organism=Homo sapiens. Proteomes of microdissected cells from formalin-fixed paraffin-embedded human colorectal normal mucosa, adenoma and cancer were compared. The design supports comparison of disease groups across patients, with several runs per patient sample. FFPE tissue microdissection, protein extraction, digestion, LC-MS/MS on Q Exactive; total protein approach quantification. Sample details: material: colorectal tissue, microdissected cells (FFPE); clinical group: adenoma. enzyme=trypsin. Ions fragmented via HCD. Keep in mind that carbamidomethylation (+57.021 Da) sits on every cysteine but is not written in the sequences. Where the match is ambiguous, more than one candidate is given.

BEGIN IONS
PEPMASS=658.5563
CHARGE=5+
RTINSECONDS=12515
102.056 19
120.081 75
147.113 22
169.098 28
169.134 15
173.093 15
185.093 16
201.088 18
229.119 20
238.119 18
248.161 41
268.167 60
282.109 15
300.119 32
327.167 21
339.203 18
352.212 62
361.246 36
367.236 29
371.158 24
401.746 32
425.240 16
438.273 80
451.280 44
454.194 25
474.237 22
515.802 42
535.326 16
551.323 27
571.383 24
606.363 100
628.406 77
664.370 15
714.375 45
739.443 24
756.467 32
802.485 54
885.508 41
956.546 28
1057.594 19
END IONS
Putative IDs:
- PAVVAPAPVVEAVSTPSAAFPSDATAEQGPILTK: 0.99
Modifications: none
Elemental formula: C148H238N36O48
Calculated mass: 3287.7289 Da
Backbone bonds with an ion: 17 of 33
Taxon: Homo sapiens
Precursor neutral mass: 3287.745 Da
Stretches of unproven order: P1-A2, P8-V9, V10-F20, P21-A24, P30-I31
Annotated peaks: E immonium = 102.056 | F immonium = 120.081 | y1 = 147.113 | b2 = 169.098 | int(AT) = 173.093 | int(PS) = 185.093 | int(EA) = 201.088 | int(VE) = 229.119 | y2 = 248.161 | b3 = 268.167 | int(PSD-H2O) = 282.109 | int(PSD) = 300.119 | int(PSAA) = 327.167 | int(VAPA) = 339.203 | y3 = 361.246 | b4 = 367.236 | int(PSDA) = 371.158 | int(PVVE) = 425.240 | b5 = 438.273 | int(PSAAF) = 474.237 | b6 = 535.326 | y5 = 571.383 | b7 = 606.363 | y6 = 628.406 | y14++ = 714.375 | y7-NH3 = 739.443 | y7 = 756.467 | b9 = 802.485 | y8 = 885.508 | y9 = 956.546 | y10 = 1057.594